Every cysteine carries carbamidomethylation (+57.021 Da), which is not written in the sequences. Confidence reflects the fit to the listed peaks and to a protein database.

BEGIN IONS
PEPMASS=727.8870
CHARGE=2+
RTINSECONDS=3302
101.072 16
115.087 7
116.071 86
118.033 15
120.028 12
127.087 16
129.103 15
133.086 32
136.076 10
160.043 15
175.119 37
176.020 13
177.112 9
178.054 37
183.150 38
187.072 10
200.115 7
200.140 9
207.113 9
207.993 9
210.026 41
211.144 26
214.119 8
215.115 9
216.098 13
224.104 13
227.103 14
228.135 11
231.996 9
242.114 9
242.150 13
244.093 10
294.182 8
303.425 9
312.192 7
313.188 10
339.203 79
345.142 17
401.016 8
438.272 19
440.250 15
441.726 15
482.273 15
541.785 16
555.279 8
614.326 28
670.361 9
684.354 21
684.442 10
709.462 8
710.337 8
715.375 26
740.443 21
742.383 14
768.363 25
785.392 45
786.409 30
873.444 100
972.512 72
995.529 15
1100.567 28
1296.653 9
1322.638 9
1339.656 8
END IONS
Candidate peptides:
1. (+43.01)-TPLQVSATPNLDR	high
Error: +4.8 ppm | Intensity explained: 37% | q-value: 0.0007 | Organism: Candidatus Nitrospira | Order not fixed by the main ion series: T1-P2, P9-D12
Interpreted peaks: {"101.07": "imm Q", "175.12": "y(1)", "214.12": "a(2)", "224.10": "b(2)-H2O", "242.11": "b(2)", "339.20": "int PLQ", "438.27": "int PLQV", "541.79": "y(10)-H2O^2", "614.33": "y(5)", "715.38": "y(6)", "786.41": "y(7)", "873.44": "y(8)", "972.51": "y(9)", "1100.57": "y(10)"}

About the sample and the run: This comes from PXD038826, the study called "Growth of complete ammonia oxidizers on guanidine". The sample originates from Candidatus Nitrospira inopinata. Digest: trypsin. Acquisition details: instrument Q Exactive HF, fragmentation HCD.